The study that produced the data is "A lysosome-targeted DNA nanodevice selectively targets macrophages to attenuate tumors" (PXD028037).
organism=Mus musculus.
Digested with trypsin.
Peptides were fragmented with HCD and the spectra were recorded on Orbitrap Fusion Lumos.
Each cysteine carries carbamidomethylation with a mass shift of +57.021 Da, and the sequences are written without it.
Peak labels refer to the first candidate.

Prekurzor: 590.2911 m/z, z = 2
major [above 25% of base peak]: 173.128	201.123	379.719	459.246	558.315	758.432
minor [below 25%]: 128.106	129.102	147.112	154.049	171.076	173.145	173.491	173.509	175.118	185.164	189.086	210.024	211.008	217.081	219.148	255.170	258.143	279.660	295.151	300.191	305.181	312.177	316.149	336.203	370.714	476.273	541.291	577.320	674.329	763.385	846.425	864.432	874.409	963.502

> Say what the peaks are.
y1: 147.112
y4: 476.273
y5: 577.320
y7: 763.385
y8: 864.432
y9: 963.502
b2: 217.081
b3: 316.149
y1-H2O: 129.102
y2-H2O: 258.143
y4-NH3: 459.246
y8-H2O: 846.425
a2: 189.086

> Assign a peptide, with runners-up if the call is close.
  SEVTGETSLEK [99%]

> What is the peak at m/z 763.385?
m/z 763.385, ion y7, the last 7 residues (GETSLEK), charge 1+.

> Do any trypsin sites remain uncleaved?
Missed cleavages: none.

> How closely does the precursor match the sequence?
The expected m/z is 590.2906, making the error +0.8 ppm.

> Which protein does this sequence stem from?
Interferon-activable protein 204 (Ifi204, P0DOV2), residues 87 to 97 (other genes whose proteins hold it: 2).